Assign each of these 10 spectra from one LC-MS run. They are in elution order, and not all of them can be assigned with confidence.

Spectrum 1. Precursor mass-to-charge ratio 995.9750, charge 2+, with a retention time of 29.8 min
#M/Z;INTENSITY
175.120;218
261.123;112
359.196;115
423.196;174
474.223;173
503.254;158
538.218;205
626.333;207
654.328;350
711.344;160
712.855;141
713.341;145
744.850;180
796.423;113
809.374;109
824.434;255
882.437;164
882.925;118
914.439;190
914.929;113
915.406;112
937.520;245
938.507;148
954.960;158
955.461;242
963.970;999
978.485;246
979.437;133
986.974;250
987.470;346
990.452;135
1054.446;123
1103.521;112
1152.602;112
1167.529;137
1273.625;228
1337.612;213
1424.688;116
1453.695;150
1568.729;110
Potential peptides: unidentified

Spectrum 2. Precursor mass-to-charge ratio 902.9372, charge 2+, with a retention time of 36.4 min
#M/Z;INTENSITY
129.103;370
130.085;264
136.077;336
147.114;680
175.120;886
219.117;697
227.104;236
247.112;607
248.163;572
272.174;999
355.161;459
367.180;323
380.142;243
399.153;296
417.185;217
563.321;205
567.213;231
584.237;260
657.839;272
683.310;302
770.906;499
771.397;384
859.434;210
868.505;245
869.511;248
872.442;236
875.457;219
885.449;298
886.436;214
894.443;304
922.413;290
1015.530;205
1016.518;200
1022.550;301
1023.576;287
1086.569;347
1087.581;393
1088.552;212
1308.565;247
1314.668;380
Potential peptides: {"M(ox)VSTPIGGLSYVQGC(triox)TK": "outside chance, 35%"}
Peaks accounted for:
- y1-H2O+, 129.103
- y1-NH3+, 130.085
- imm(Y), 136.077
- y1+, 147.114
- a2+, 219.117
- b2+, 247.112
- y2+, 248.163
- y3+, 399.153
- b4-H2O+, 417.185
- y5-NH3+, 567.213
- y5+, 584.237
- y6+, 683.310
- b9+, 872.442

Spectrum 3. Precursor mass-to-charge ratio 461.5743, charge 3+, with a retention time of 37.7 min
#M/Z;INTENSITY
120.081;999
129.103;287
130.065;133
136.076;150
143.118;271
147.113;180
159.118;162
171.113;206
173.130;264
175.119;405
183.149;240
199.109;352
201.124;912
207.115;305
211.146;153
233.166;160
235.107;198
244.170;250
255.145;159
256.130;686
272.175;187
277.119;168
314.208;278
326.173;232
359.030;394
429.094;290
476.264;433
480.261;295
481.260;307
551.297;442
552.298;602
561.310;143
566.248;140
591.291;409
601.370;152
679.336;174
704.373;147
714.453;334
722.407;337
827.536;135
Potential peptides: {"GQH(cam)WLLDGFPR": "uncertain, 50%", "(cam)-GQHWLLDGFPR": "outside chance, 20%"}
Peaks accounted for (best match):
- imm(F), 120.081
- y1+, 175.119
- y2-NH3+, 255.145
- y2+, 272.175
- y4+, 476.264
- b4+, 566.248
- y5+, 591.291
- b5+, 679.336
- y6+, 704.373

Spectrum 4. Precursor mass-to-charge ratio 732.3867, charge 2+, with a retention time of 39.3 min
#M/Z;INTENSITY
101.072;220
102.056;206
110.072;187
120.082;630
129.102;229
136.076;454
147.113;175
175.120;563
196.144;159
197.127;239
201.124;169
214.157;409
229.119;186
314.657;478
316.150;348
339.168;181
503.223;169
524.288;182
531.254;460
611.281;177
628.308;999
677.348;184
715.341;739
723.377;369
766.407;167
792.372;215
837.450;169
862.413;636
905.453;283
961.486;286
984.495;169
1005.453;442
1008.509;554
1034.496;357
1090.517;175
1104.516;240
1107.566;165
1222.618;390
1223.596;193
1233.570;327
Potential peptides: {"QIN(deam)VGNALEYVSR": "probable, 90%", "Q(deam)INVGNALEYVSR": "outside chance, 5%"}
Peaks accounted for (best match):
- a1+, 101.072
- imm(E), 102.056
- imm(Y), 136.076
- y1+, 175.120
- a2+, 214.157
- b3-H2O+, 339.168
- y4+, 524.288
- precursor-H2O++, 723.377
- y6+, 766.407
- y7+, 837.450
- y9+, 1008.509
- y10+, 1107.566
- y11+, 1222.618

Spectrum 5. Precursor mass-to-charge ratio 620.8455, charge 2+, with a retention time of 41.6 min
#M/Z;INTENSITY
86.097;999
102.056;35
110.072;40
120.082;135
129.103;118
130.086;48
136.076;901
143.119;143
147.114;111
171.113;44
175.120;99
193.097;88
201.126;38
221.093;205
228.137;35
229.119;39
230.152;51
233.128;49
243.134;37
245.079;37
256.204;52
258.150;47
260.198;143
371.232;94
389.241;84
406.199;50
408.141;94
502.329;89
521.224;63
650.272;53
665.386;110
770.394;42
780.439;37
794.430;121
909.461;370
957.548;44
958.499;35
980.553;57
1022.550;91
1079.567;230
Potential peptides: {"PYTVVYFPVR": "outside chance, 35%"}
Peaks accounted for:
- imm(F), 120.082
- imm(Y), 136.076
- y1+, 175.120
- a2+, 233.128
- y6+, 780.439
- y8+, 980.553

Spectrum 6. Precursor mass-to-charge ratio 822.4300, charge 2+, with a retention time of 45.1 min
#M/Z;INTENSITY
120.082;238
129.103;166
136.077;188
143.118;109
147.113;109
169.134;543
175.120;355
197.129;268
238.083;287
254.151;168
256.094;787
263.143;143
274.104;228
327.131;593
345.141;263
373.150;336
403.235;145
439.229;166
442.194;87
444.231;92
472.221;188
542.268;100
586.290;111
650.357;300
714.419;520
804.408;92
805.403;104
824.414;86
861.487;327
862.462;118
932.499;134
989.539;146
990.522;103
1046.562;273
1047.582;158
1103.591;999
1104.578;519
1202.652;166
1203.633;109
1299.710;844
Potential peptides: {"(fo)-GSTAPVGGGAFPTIVER": "probable, 85%"}
Peaks accounted for:
- imm(F), 120.082
- int PV-CO, 169.134
- y1+, 175.120
- int PV, 197.129
- int PVG, 254.151
- b3-H2O+, 256.094
- b3+, 274.104
- b4-H2O+, 327.131
- b4+, 345.141
- y3+, 403.235
- int PVGGGA, 439.229
- b5+, 442.194
- y13++, 650.357
- y6+, 714.419
- y7+, 861.487
- y9+, 989.539
- y10+, 1046.562
- y11+, 1103.591
- y12+, 1202.652
- y13+, 1299.710

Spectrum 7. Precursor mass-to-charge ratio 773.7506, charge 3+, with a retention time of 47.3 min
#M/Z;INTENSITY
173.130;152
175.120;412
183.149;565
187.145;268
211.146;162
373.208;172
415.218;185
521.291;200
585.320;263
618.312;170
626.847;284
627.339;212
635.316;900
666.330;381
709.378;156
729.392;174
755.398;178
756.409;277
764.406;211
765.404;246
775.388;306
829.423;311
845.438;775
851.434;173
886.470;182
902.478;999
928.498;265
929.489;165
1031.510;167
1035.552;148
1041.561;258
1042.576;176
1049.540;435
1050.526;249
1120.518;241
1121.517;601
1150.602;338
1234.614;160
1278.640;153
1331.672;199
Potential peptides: {"YSEGIK(me)HVLQTFGPIPEFSR": "outside chance, 30%", "YSE(me)GIKHVLQTFGPIPEFSR": "outside chance, 10%"}
Peaks accounted for (best match):
- y1+, 175.120
- int PI-CO, 183.149
- int PI, 211.146
- b7++, 415.218
- b9++, 521.291
- b10++, 585.320
- b11-H2O++, 626.847
- b11-NH3++, 627.339
- y5+, 635.316
- b12++, 709.378
- b7+, 829.423
- y7+, 845.438
- y8+, 902.478
- b8+, 928.498
- b9+, 1041.561
- y9+, 1049.540
- y10+, 1150.602
- y11+, 1278.640

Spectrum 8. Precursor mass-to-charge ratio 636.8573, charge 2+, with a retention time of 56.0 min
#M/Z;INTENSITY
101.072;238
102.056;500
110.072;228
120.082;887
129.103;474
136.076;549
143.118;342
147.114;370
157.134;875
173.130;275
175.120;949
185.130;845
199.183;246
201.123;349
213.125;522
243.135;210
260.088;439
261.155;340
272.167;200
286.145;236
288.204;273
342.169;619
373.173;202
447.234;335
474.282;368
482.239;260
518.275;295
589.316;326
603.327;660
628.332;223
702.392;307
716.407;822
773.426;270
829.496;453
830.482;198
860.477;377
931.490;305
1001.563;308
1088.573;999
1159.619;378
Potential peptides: {"LASD(cam)LLEWIR": "favoured, 75%"}
Peaks accounted for:
- imm(E), 102.056
- a2+, 157.134
- y1+, 175.120
- b2+, 185.130
- int LE, 243.135
- int SD(cam), 260.088
- y2+, 288.204
- int SD(cam)L, 373.173
- y3+, 474.282
- y4+, 603.327
- precursor-NH3++, 628.332
- y5+, 716.407
- y6+, 829.496
- y8+, 1088.573
- y9+, 1159.619

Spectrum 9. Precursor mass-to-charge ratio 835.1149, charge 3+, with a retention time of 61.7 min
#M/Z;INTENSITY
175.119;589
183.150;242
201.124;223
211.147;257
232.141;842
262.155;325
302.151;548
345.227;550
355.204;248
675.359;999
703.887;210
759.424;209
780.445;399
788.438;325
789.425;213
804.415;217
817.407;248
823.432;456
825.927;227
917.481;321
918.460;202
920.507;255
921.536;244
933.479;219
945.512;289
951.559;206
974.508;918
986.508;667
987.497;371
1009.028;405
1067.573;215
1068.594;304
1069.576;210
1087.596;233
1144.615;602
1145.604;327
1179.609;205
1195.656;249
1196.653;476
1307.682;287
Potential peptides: {"YGK(me)SPYLYPLYGLGELPQGFAR": "outside chance, 35%"}
Peaks accounted for:
- y1+, 175.119
- y6+, 675.359
- y14++, 759.424
- y7+, 788.438
- b7+, 823.432
- y8+, 917.481
- y9+, 974.508
- b8+, 986.508
- y10-H2O+, 1069.576
- y10+, 1087.596
- y11+, 1144.615
- b10-NH3+, 1179.609
- b10+, 1196.653
- y12+, 1307.682

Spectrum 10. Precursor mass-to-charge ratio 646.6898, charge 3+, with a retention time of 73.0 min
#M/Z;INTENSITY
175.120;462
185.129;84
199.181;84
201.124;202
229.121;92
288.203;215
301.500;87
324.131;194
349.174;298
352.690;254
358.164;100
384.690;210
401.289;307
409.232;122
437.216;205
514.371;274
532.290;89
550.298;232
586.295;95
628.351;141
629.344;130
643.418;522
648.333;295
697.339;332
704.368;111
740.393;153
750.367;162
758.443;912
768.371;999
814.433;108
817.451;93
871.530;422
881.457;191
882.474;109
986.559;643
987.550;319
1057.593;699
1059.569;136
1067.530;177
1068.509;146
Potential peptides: {"EH(cam)LLM(ox)ALADLDELLIR": "uncertain, 40%", "(cam)-EHLLM(ox)ALADLDELLIR": "outside chance, 25%", "E(cam)HLLM(ox)ALADLDELLIR": "outside chance, 10%"}
Peaks accounted for (best match):
- y1+, 175.120
- int AL, 185.129
- int DL-CO, 201.124
- int DL, 229.121
- y2+, 288.203
- b2+, 324.131
- b5++, 349.174
- int LDE, 358.164
- b6++, 384.690
- y3+, 401.289
- b3+, 437.216
- y4+, 514.371
- b4-H2O+, 532.290
- b4+, 550.298
- y5+, 643.418
- b5+, 697.339
- b6-H2O+, 750.367
- y6+, 758.443
- b6+, 768.371
- y7+, 871.530
- b7+, 881.457
- b15++, 882.474
- y8+, 986.559
- y9+, 1057.593
- b9+, 1067.530

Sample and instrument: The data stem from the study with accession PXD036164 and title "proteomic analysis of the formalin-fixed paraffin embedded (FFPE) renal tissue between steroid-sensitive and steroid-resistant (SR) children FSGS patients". The sample comes from Homo sapiens. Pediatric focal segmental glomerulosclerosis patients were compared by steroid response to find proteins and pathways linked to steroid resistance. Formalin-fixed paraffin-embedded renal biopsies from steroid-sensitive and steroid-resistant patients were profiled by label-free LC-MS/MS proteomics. Experimental condition: material: kidney biopsy, formalin-fixed paraffin-embedded; clinical group: focal segmental glomerulosclerosis (children). Protein cleavage by trypsin. Setup: Q Exactive HF, HCD.